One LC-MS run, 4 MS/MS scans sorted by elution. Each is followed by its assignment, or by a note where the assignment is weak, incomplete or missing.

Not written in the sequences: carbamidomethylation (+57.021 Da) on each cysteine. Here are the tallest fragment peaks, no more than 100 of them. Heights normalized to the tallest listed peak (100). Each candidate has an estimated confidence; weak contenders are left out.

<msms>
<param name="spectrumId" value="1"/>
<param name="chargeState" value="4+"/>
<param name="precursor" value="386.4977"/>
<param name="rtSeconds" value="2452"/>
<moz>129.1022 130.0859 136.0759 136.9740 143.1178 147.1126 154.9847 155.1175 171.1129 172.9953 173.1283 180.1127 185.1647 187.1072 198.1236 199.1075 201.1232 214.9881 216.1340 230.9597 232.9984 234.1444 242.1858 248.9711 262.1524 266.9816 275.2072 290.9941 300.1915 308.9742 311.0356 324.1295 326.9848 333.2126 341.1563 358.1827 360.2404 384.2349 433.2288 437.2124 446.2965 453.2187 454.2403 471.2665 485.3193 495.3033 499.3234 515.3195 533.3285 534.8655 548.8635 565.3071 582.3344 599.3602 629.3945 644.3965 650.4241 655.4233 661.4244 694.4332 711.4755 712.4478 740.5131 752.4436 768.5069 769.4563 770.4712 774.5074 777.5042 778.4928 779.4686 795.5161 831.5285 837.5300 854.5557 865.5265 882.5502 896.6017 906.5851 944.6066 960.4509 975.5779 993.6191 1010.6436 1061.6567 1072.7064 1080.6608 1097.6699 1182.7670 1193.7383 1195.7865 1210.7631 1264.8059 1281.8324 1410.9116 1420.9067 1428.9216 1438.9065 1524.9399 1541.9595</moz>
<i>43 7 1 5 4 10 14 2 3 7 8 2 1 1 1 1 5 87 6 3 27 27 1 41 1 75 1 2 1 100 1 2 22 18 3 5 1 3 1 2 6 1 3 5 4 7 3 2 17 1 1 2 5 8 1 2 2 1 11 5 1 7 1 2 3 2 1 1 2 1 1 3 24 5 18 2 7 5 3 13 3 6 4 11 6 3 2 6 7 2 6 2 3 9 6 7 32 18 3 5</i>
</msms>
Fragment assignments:
y1 +K	147.1126
y2 +S	234.1444
y3 +V	333.2126
y4 +L	446.2965
y5 +S	533.3285
y6 +K	661.4244
y7 +L	774.5074
y8 +G	831.5285
y9 +L	944.6066
y10 +K	1072.7064
y13 +SRI	1428.9216
b3 +NSR	358.1827
b4 +I	471.2665
b5 +K	599.3602
b6 +L	712.4478
b8 +GL	882.5502
b9 +K	1010.6436
b10 +S	1097.6699
b11 +L	1210.7631
b12^2 +V	655.4233
y1-H2O	129.1022
y1-NH3	130.0859
y2-H2O	216.1340
y5-H2O	515.3195
y6-NH3	644.3965
y13-H2O	1410.9116
b3-NH3	341.1563
b4-NH3	454.2403
b5-NH3	582.3344
b6-H2O	694.4332
b7-NH3	752.4436
b8-NH3	865.5265
b9-NH3	993.6191
b11-NH3	1193.7383
a8	854.5557
a11	1182.7670
int SLV	300.1915
int SRIK	485.3193
Possible identities: {"NSRIKLGLKSLVSK": "weak", "NSRIKLGIKSLVSK": "weak"}
The sequence fits with Ile and with Leu.

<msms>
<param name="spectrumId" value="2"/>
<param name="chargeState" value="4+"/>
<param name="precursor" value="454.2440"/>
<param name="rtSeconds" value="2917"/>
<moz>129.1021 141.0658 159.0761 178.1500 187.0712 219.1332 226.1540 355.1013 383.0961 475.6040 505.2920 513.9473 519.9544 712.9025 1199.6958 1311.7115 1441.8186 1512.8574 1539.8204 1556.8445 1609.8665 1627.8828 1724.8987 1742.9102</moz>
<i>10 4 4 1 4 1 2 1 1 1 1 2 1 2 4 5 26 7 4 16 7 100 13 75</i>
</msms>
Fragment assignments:
y9	1199.6958
y11 +LE	1441.8186
y12 +D	1556.8445
y13 +A	1627.8828
y14 +D	1742.9102
b2 +AD	187.0712
y10-NH3	1311.7115
y11-NH3^2	712.9025
y12-NH3	1539.8204
y13-H2O	1609.8665
y14-H2O	1724.8987
a2	159.0761
Possible identities: {"ADADLEERLKNLRRD": "strong"}

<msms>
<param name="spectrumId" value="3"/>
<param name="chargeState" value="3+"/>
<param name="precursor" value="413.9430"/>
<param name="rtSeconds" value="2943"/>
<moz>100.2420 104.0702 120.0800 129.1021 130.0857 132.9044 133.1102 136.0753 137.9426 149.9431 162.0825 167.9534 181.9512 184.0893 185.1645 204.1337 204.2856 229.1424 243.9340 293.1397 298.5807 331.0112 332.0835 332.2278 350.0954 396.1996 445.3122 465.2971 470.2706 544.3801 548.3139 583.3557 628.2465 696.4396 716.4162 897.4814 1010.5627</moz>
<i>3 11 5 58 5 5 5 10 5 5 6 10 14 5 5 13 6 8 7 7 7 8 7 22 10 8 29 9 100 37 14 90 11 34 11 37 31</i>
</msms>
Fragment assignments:
y2 +GK	204.1337
y3 +K	332.2278
y4 +I	445.3122
y5 +V	544.3801
b4	470.2706
b5 +L	583.3557
b6 +L	696.4396
y1-H2O	129.1021
y1-NH3	130.0857
b2-NH3^2	120.0800
Possible identities: {"RVVDLLVIKGK": "very strong"}

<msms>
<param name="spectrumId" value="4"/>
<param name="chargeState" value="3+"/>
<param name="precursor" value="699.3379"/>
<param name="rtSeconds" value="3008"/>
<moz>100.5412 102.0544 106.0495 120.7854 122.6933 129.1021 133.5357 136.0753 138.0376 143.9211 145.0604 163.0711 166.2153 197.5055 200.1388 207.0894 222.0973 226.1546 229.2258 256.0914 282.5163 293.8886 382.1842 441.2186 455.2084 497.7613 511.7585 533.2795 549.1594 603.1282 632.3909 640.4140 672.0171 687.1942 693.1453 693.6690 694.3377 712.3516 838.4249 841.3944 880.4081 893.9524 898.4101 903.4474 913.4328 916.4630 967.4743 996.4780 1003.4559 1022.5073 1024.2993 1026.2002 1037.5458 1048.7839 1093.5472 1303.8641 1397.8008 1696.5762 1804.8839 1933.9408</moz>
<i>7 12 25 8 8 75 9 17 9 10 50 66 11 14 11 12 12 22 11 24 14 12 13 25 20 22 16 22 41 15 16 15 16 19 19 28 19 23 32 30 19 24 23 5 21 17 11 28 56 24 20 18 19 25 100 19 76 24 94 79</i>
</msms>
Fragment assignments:
y1 +S	106.0495
y2 +G	163.0711
y9	1003.4559
b4	455.2084
b8	1022.5073
b8^2	511.7585
b9 +A	1093.5472
b14^2	838.4249
b15 +E	1804.8839
b16 +E	1933.9408
b16^2	967.4743
y2-H2O	145.0604
b15-H2O^2	893.9524
p-NH3^3	693.6690
int PK	226.1546
int PKIEDE	712.3516
imm. E	102.0544
imm. Y	136.0753
Possible identities: {"M(ox)GHLKYYLAPKIEDEEGS": "strong"}

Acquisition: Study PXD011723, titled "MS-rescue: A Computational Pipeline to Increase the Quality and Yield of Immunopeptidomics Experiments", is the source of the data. The material is from Homo sapiens. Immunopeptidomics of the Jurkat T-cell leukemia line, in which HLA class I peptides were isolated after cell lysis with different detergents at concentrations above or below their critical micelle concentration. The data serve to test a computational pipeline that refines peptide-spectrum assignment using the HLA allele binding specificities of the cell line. Detergent lysis, W6/32 anti-HLA class I immunoprecipitation, acid elution, reversed-phase prefractionation pooled into two fractions (odd/even), nano-UPLC-MS/MS on Orbitrap Fusion Lumos, unspecific cleavage, label-free. The sample: strain: Jurkat; material: cells; health: T-cell acute lymphoblastic leukemia; treatment: lysis with sodium deoxycholate; dose: 0.25% (w/v); extract: HLA class I immunoprecipitation (W6/32); fraction: pooled even fractions. Note that the peptides were measured with no protease digestion. Instrument for these spectra: Orbitrap Fusion Lumos.